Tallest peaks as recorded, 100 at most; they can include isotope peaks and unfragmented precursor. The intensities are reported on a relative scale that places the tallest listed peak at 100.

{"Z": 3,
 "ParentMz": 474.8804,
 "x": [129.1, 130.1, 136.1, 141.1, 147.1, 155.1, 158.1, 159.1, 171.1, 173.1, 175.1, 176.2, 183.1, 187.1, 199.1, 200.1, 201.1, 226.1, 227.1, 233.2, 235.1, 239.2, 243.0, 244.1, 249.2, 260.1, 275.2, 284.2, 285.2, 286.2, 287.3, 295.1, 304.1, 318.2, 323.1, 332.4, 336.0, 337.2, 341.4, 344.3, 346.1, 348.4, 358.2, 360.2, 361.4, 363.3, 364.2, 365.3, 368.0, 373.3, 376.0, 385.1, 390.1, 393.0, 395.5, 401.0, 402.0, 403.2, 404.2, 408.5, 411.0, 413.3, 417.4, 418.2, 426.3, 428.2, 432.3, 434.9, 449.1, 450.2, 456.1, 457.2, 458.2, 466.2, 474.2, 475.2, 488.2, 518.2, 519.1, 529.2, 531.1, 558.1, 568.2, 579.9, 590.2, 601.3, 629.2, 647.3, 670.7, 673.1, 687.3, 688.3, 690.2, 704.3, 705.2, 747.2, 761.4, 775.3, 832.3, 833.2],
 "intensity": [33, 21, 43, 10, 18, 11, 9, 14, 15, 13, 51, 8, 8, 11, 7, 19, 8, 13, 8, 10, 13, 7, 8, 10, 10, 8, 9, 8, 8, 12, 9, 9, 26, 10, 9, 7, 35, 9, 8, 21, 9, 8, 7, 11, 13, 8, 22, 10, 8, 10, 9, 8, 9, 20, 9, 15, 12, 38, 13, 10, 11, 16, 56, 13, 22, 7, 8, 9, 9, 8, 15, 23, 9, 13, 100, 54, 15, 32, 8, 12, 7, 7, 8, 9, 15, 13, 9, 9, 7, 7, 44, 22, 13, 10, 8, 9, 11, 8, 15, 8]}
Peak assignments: none
Shortlist: no peptide assigned

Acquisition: Sampled organism(s): Mus musculus. Conditions of this sample: material: spinal cord lysate; extract: SDS-PAGE gel slice, in-gel trypsin digest. Spectra were acquired on Orbitrap Fusion Lumos. Fragment tolerance: 0.5 m/z.